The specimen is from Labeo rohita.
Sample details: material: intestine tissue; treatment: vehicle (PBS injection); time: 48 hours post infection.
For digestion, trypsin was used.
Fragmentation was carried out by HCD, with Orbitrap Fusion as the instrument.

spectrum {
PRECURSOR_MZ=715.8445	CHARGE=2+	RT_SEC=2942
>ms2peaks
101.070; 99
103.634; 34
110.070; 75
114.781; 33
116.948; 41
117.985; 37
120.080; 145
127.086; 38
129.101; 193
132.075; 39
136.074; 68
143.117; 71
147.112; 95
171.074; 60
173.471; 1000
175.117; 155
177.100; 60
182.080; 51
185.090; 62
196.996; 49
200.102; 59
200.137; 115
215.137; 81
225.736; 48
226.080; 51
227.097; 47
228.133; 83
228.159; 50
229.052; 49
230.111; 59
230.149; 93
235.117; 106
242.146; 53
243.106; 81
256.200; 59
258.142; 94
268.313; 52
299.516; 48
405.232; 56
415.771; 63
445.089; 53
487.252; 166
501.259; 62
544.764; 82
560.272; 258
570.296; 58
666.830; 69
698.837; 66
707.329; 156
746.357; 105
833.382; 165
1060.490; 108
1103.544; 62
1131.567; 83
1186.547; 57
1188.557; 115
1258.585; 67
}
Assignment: NQGANISWPSSNR, probability 0.99
Modified residues: none; Molecular formula: C59H91N21O21; Precursor mass error: +3.2 ppm; Matched intensity: 24%; Bonds covered: 6 of 12; Protein match: CYRIA/CYRIB Rac1 binding domain-containing protein (H4Q32_012237, A0ABQ8MLE0); Observed mass: 1429.674 Da
Peak annotations:
175.117  y1
560.272  y5
746.357  y6
833.382  y7
1060.490  y9
1188.557  y11
243.106  b2
226.080  b2-NH3
707.329  p-NH3++
101.070  imm(Q)